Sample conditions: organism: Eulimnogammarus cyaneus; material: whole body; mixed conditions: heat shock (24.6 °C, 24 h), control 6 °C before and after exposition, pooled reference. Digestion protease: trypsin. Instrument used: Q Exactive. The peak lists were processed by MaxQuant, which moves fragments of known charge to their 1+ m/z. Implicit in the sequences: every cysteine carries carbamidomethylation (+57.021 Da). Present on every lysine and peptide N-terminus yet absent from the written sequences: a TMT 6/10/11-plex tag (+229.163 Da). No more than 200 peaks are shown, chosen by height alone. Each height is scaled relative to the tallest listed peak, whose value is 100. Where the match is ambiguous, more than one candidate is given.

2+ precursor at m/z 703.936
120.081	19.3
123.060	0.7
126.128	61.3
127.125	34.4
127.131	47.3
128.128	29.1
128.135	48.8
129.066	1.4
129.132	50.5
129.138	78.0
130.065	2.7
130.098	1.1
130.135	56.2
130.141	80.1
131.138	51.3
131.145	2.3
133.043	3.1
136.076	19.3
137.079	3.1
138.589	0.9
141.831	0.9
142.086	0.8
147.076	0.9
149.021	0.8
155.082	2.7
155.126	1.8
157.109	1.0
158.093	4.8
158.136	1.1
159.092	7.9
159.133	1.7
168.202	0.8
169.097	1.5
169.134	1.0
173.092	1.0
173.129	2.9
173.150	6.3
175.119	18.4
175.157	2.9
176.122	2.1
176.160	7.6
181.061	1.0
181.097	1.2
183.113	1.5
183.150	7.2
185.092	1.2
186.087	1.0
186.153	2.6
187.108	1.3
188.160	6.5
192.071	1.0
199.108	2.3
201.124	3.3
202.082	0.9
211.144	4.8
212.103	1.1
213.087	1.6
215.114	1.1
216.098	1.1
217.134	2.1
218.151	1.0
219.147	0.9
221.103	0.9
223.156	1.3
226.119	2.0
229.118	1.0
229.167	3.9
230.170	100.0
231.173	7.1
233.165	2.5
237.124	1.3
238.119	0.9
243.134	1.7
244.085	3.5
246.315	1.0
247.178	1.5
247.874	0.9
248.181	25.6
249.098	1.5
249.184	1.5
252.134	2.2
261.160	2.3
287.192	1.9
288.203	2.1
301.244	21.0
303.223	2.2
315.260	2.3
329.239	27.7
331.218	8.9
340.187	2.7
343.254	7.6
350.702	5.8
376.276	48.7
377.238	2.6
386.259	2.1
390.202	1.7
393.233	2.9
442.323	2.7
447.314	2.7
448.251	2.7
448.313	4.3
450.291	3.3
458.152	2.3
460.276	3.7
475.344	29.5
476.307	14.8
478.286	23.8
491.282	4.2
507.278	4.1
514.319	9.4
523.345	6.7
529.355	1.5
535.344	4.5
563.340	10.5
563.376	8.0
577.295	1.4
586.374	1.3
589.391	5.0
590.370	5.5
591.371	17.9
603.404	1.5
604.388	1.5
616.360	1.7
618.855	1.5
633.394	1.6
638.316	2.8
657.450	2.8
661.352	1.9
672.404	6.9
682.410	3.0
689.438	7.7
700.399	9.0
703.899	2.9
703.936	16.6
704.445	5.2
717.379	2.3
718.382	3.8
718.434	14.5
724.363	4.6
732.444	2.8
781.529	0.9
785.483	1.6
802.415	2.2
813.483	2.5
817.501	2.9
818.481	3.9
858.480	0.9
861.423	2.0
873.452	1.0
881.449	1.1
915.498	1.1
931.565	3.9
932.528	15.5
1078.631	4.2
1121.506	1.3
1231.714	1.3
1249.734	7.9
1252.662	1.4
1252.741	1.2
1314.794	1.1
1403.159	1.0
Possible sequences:
1) VFLEVDVK | almost certain, 99%
Mods: only the fixed ones | Chemical formula: C61[13C]8H113N11[15N]2O17 | Explained intensity: 67% | Backbone bonds with an ion: 7 of 7 | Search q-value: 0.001 | Precursor neutral mass: 1405.857 Da
Fragment ions:
mz,ion
376.276,y1
475.344,y2
590.370,y3
689.438,y4
818.481,y5
931.565,y6
1078.631,y7
329.239,b1
476.307,b2
589.391,b3
718.434,b4
817.501,b5
932.528,b6
301.244,a1
448.313,a2
703.936,precursor^2+
390.202,FLE internal
120.081,imm. F
230.170,intact tag
126.128,tag reporter
127.125,tag reporter
127.131,tag reporter
128.128,tag reporter
128.135,tag reporter
129.132,tag reporter
129.138,tag reporter
130.135,tag reporter
130.141,tag reporter
131.138,tag reporter
131.145,tag reporter
231.173,intact tag M+1